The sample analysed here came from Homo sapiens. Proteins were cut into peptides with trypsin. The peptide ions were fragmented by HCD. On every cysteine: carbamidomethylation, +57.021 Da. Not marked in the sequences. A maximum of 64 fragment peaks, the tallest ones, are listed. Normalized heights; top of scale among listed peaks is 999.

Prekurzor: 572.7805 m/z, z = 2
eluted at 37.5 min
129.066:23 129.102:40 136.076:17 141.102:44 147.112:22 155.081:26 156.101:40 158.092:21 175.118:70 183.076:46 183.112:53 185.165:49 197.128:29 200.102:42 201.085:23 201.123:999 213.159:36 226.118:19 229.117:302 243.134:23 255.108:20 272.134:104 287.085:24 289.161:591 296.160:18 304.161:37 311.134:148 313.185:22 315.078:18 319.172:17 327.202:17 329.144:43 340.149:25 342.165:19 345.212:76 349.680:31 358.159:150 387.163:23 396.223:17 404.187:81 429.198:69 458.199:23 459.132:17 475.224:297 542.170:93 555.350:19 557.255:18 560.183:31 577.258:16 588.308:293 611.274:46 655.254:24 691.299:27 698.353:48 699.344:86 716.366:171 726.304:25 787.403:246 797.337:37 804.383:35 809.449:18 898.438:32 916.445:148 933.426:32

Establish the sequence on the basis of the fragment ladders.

The neutral mass is 1143.546 Da for the 2+ precursor at m/z 572.7805.

y series, read from the C-terminus, starting from water plus a proton (19.018):
y1 175.118: +156.100 = R
y2 289.161: +114.043 = N
y3 404.187: +115.026 = perhaps D
y4 475.224: +71.037 = A
y5 588.308: +113.084 = L/I
y6 716.366: +128.058 = Q
y7 787.403: +71.037 = A
y8 916.445: +129.042 = E
The last y ion falls 228.11 short of MH+, which corresponds to a gap that could be D + L/I, or E + V, or M + P

Series: b; read from: N-terminus; start: a proton (1.007):
b2 229.117: +228.110 = a gap that could be D + L/I, or E + V, or M + P
b3 358.159: +129.042 = E
b4 429.198: +71.039 = A
b5 557.255: +128.057 = Q

Reading, N- to C-terminus: [gap 228.110]EAQLA[gap 115.026]NR (unresolved stretches are given as masses). Each L may be isoleucine.

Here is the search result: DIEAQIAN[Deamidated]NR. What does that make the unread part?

228.110 Da is DI, whose residues add up to 228.111.
115.026 Da is N[Deamidated], whose residues add up to 115.027.
Calculated mass 1143.552 Da; observed 1143.546 Da.

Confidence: 99%
Labelled peaks:
158.092  y1-NH3
175.118  y1
183.076  internal EA-H2O
200.102  internal AQ
201.085  internal EA
201.123  a2
229.117  b2
243.134  internal IE
272.134  y2-NH3
289.161  y2
311.134  internal EAQ-H2O
313.185  internal AQI
329.144  internal EAQ
340.149  b3-H2O
358.159  b3
387.163  y3-NH3
404.187  y3
429.198  b4
458.199  y4-NH3
475.224  y4
557.255  b5
588.308  y5
699.344  y6-NH3
716.366  y6
787.403  y7
898.438  y8-H2O
916.445  y8